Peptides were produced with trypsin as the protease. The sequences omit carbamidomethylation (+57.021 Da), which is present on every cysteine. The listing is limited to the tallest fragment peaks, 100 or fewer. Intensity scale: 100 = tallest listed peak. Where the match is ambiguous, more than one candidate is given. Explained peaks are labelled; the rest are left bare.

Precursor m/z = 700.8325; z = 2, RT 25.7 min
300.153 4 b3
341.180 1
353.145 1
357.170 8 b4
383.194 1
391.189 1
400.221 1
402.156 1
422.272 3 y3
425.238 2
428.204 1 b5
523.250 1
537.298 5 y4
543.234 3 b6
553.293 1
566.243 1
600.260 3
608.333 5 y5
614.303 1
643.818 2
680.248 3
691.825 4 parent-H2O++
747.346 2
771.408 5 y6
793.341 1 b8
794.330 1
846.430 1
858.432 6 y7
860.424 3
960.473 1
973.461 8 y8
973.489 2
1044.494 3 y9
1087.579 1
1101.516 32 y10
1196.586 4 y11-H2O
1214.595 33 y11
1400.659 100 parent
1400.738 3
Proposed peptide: DAIGADSYADFKK
Assignment confidence: high
Mods: none | Calculated mass: 1399.6620 Da | Precursor mass error: -8.2 ppm | Share of listed intensity explained: 86% | Backbone bonds with an ion: 9 of 12 | Precursor neutral mass: 1399.650 Da | Order taken from the database: D1-A2, F11-K13